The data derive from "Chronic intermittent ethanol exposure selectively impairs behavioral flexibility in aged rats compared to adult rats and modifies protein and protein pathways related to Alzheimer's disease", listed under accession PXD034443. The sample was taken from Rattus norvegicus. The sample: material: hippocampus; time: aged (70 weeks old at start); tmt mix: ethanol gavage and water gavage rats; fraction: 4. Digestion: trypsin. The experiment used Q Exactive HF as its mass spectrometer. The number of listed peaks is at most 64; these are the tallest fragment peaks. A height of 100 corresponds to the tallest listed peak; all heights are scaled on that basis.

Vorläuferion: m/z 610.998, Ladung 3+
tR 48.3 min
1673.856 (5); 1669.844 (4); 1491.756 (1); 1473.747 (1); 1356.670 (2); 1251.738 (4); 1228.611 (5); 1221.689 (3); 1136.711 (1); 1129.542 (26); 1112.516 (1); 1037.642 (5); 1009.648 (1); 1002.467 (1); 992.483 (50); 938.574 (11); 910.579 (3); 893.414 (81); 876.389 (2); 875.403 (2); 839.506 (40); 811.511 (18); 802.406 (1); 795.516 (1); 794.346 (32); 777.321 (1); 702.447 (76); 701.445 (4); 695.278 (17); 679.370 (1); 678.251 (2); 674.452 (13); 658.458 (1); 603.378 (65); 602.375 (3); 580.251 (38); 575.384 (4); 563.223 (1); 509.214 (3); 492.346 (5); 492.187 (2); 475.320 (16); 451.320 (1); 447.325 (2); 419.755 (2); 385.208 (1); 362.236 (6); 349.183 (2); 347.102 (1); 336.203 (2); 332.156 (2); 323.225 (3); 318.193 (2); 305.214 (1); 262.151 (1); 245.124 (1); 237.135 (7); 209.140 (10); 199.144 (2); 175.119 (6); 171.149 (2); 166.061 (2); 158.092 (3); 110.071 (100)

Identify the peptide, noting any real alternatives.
{"(tmtpro)-GLQVHVVVDAC(cam)SSR": "99%"}

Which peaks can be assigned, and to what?
175.119 y1
262.151 y2
349.183 y3
509.214 y4
580.251 y5
695.278 y6
794.346 y7
893.414 y8
992.483 y9
1129.542 y10
1228.611 y11
1356.670 y12
362.236 b1
475.320 b2
603.378 b3
702.447 b4
839.506 b5
938.574 b6
1037.642 b7
1136.711 b8
1251.738 b9
158.092 y1-NH3
245.124 y2-NH3
332.156 y3-NH3
492.187 y4-NH3
563.223 y5-NH3
678.251 y6-NH3
777.321 y7-NH3
875.403 y8-H2O
876.389 y8-NH3
1112.516 y10-NH3
447.325 a2
575.384 a3
674.452 a4
811.511 a5
910.579 a6
1009.648 a7
171.149 internal VV-CO
199.144 internal VV
209.140 internal VH-CO
237.135 internal VH
336.203 internal VHV
347.102 internal DAC(cam)
385.208 internal VVDA
110.071 imm(H)
305.214 tag ion